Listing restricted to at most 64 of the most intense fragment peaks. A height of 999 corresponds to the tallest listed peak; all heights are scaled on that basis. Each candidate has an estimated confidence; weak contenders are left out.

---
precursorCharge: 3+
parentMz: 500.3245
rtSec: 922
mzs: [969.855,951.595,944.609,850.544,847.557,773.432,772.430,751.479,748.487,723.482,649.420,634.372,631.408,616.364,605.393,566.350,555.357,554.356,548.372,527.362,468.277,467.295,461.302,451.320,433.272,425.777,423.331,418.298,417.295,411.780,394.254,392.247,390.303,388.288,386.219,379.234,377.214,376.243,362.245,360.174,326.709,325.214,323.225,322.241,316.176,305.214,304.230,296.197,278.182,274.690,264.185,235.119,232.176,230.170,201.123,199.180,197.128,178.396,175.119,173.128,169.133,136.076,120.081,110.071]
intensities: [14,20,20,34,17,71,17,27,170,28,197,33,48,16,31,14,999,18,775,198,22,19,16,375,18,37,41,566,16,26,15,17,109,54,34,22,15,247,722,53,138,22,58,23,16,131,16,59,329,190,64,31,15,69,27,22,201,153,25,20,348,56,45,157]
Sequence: [+304.2071]-LHPVVTPK[+304.2071] - 99%
Mods: a TMTpro tag on the N-terminus and a TMTpro tag on K8; Calculated mass: 1497.9528 Da; Precursor error: -0.8 ppm; Source protein: ATP synthase subunit e, mitochondrial (TIM11, P81449); Measured neutral mass: 1497.952 Da; Order taken from the database: none
Peak labels:
m/z 110.071: imm H
m/z 169.133: int PV-28
m/z 173.128: int VT-28
m/z 197.128: int PV
m/z 201.123: int VT
m/z 235.119: int HP
m/z 274.690: y2(2+)
m/z 278.182: b2(2+)
m/z 296.197: int PVV
m/z 305.214: tag ion
m/z 325.214: y3(2+)
m/z 326.709: b3(2+)
m/z 376.243: b4(2+)
m/z 390.303: a1
m/z 418.298: b1
m/z 425.777: b5(2+)
m/z 451.320: y1
m/z 467.295: b6-18(2+)
m/z 527.362: a2
m/z 548.372: y2
m/z 555.357: b2
m/z 631.408: y3-18
m/z 649.420: y3
m/z 723.482: a4
m/z 748.487: y4
m/z 751.479: b4
m/z 847.557: y5
m/z 850.544: b5
m/z 944.609: y6
m/z 951.595: b6

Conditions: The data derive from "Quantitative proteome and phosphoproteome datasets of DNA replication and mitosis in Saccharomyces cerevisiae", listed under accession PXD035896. The sample was prepared from Saccharomyces cerevisiae. The sample: strain: W303; material: cells; genotype: wild type; medium: YEPD (yeast extract, peptone, glucose); method: TMT isobaric labelling. Proteolysis was carried out with trypsin. Fragmentation was done with HCD.